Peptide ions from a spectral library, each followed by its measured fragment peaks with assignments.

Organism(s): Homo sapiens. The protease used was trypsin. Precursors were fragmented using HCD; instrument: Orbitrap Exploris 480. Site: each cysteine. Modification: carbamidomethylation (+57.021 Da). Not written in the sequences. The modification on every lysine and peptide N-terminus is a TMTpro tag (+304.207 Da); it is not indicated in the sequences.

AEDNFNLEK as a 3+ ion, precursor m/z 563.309
110.068(23) 110.071(506) 112.050(29) 112.087(41) 115.087(23) 116.071(30) 120.081(999)[Imm-F] 136.062(23) 136.076(157) 143.118(52)
146.060(22) 157.097(22) 158.092(56) 159.092(42) 167.082(27) 171.113(22) 173.150(41) 175.119(201) 181.061(24) 183.113(53)
185.056(22) 185.092(23) 200.139(59) 201.123(35) 212.103(21) 215.139(35) 217.097(43) 227.066(29) 227.102(53) 230.170(271)
244.076(41) 244.093(26) 245.093(43) 248.194(22) 251.103(61) 262.119(31)[int NF] 272.070(25) 281.680(30)[y2-H2O 2+] 288.203(115) 305.215(265)[whole tag]
314.114(30) 314.135(26) 321.210(21) 322.241(29) 323.225(86) 324.145(24) 330.181(28) 338.182(81) 348.256(51)[a1] 376.252(266)[b1]
381.153(30) 388.288(115) 390.303(28) 392.246(32) 406.262(44) 418.299(56) 420.241(23) 425.146(49) 432.241(21) 434.256(70)
442.251(28) 450.317(53) 451.320(666)[y1] 451.347(24) 461.304(22) 470.763(25) 481.269(30) 505.295(169)[b2] 507.290(34) 519.347(29)
520.306(56) 521.286(25) 547.341(25) 579.288(28) 580.362(234)[y2] 598.388(37) 602.311(38)[b3-H2O] 604.375(33) 619.318(20) 620.321(273)[b3]
636.332(21) 675.398(34) 693.447(72)[y3] 694.317(34) 706.370(73)[a4] 716.354(26)[b4-H2O] 717.340(38)[b4-NH3] 721.405(61) 733.362(24) 734.364(417)[b4]
741.437(45) 746.438(22) 749.399(24) 757.383(35) 807.399(28) 853.441(58)[a5] 881.434(44)[b5] 884.468(22) 995.475(38)[b6] 998.511(26)
Estimated probability: 0.99

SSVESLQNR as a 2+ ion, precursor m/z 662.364
110.071(51) 112.051(54) 112.087(94)[Imm-R-NH3] 113.071(18) 115.087(26) 116.071(31) 136.062(296) 152.057(109) 156.052(19) 158.092(81)[y1-NH3]
173.129(15) 173.150(26) 175.119(359)[y1] 175.126(15) 187.108(20) 199.071(20) 201.124(16) 229.129(19) 230.170(137) 238.082(16)
242.150(16) 243.109(20) 248.194(17) 255.109(24) 272.135(71)[y2-NH3] 276.216(40) 289.162(46)[y2] 290.146(14) 305.215(68)[whole tag] 312.050(34)
323.135(17) 329.182(18)[int SLQ] 330.060(39) 348.257(22) 366.141(37) 382.184(20) 383.168(26) 385.173(15) 388.288(19) 392.247(45)[b1]
400.194(37)[y3-NH3] 417.221(31)[y3] 419.243(15) 420.241(15) 421.273(19) 431.255(16) 433.274(25) 434.258(17) 446.273(16) 451.321(29)
479.278(49)[b2] 513.278(16)[y4-NH3] 530.305(30)[y4] 550.354(22)[a3] 560.338(15)[b3-H2O] 578.348(70)[b3] 599.327(14)[y5-H2O] 600.311(22)[y5-NH3] 617.337(208)[y5] 644.317(24)
645.305(24) 647.361(14) 653.362(23)[precursor-H2O 2+] 707.390(110)[b4] 735.327(22) 746.382(30)[y6] 769.413(14) 776.411(61)[b5-H2O] 794.423(99)[b5] 821.468(15)
822.356(14) 830.328(21) 845.450(32)[y7] 907.509(45)[b6] 915.453(17)[y8-NH3] 924.535(17) 932.480(56)[y8] 1019.514(34) 1035.567(19)[b7] 1076.532(23)
1077.535(24) 1094.558(78) 1109.575(16) 1133.564(32) 1138.591(31) 1148.585(27) 1149.578(76) 1150.583(171) 1151.580(216) 1165.614(18)
1166.593(290) 1167.598(426) 1168.487(16) 1168.519(14) 1168.602(999) 1171.376(18) 1194.596(20) 1195.593(21) 1196.598(34) 1197.598(53)
Estimated probability: 0.99